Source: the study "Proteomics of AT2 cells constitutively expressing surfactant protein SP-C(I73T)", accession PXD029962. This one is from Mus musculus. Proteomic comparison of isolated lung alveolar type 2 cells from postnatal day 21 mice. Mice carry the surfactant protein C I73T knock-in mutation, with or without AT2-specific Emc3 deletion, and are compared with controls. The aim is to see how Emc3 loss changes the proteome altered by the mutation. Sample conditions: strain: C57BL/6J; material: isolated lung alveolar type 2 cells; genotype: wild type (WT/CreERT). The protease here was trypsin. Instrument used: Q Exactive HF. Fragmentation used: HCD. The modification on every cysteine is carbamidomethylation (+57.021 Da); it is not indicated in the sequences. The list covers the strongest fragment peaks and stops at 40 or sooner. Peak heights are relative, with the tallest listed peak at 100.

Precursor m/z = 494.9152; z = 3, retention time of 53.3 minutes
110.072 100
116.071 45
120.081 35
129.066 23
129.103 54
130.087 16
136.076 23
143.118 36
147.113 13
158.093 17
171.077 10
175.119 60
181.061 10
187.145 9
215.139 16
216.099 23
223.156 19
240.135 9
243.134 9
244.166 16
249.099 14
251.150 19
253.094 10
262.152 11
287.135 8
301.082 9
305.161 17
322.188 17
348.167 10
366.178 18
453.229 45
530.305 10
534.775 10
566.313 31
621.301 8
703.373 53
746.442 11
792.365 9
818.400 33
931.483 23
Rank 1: TNAQHLDHIMFR, confident, 99%
Modifications: none
Share of listed intensity explained: 59%
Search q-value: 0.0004
Source protein: Phosphoacetylglucosamine mutase (Pgm3, Q9CYR6)
Protein positions: 30-41
Organism: Mus musculus
Precursor neutral mass: 1481.724 Da
Stretches of unproven order: T1-N2
Assigned peaks: 175.12 (y1), 322.19 (y2), 453.23 (y3), 566.31 (y4), 703.37 (y5), 818.40 (y6), 931.48 (y7), 534.78 (y8^2+), 216.10 (b2), 287.14 (b3), 158.09 (y1-17), 305.16 (y2-17), 223.16 (int. HL-28), 251.15 (int. HL), 253.09 (int. DH), 366.18 (int. HLD), 110.07 (Imm-H), 120.08 (Imm-F)